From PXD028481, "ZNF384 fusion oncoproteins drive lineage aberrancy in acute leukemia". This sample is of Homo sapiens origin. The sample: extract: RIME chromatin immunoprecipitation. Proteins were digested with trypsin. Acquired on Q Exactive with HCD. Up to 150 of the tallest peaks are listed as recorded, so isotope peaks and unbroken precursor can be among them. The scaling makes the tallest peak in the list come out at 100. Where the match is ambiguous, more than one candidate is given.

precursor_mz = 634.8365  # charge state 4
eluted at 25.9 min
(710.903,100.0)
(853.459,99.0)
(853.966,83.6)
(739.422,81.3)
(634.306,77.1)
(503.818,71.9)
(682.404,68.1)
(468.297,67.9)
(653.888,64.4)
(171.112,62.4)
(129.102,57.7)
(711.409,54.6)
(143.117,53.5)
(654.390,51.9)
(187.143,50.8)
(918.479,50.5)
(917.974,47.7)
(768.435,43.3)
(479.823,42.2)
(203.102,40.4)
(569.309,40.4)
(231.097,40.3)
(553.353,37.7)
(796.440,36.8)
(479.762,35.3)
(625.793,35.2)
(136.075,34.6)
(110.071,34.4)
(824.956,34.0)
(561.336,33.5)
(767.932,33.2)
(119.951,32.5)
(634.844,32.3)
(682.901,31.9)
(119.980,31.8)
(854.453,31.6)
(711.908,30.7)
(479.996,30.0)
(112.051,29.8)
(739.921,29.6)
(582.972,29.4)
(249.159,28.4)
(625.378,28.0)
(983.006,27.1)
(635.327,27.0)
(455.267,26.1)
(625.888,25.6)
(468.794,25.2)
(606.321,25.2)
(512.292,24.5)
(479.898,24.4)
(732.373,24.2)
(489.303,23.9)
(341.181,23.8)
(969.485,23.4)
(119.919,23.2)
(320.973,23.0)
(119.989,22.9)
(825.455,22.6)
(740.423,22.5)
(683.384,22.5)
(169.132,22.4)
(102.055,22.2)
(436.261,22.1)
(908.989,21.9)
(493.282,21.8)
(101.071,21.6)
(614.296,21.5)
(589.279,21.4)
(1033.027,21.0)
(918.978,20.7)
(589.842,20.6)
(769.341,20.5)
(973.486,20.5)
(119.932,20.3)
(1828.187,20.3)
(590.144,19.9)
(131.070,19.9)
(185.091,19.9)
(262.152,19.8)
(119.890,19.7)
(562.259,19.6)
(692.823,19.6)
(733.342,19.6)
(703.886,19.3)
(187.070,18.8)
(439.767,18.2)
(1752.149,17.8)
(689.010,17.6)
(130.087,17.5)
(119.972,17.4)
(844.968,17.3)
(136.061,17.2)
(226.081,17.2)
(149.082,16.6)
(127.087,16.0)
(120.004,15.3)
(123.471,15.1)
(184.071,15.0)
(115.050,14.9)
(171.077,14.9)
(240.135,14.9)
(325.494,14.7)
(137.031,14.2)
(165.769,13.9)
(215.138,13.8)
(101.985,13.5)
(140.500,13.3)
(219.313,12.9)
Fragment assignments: 102.06 -> E immonium; 115.05 -> internal GG; 129.10 -> y1-18; 130.09 -> y1-17; 143.12 -> a2; 171.11 -> b2; 187.07 -> internal EG; 187.14 -> internal TL-28; 203.10 -> internal TE-28; 215.14 -> internal TL; 231.10 -> internal TE; 240.14 -> b3-18; 341.18 -> b4-18; 436.26 -> y13^3+; 455.27 -> y14^3+; 468.30 -> y8^2+; 468.79 -> y8^2+ isotope; 493.28 -> y16^3+; 503.82 -> y9^2+; 512.29 -> y17^3+; 553.35 -> y10^2+; 569.31 -> y20^3+; 625.38 -> y12^2+; 653.89 -> y13^2+; 654.39 -> y13^2+ isotope; 682.40 -> y14^2+; 682.90 -> y14^2+ isotope; 689.01 -> y23^3+; 710.90 -> y15^2+; 711.41 -> y15^2+ isotope; 711.91 -> y15^2+ 2nd isotope; 739.42 -> y16^2+; 739.92 -> y16^2+ isotope; 740.42 -> y16^2+ 2nd isotope; 767.93 -> y17^2+; 768.44 -> y17^2+ isotope; 796.44 -> y18^2+; 824.96 -> y19^2+; 825.46 -> y19^2+ isotope; 853.46 -> y20^2+; 853.97 -> y20^2+ isotope; 908.99 -> y21-18^2+; 917.97 -> y21^2+; 918.48 -> y21^2+ isotope; 918.98 -> y21^2+ 2nd isotope; 973.49 -> y22-18^2+; 1033.03 -> y23^2+
Hits:
  VASTLTEEGGGGGGGGGSVAPKPPRGRK, 99%
Mods: none | Error: +0.6 ppm | Explained intensity: 56% | Bond coverage: 15 of 27 | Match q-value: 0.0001 | Species: Homo sapiens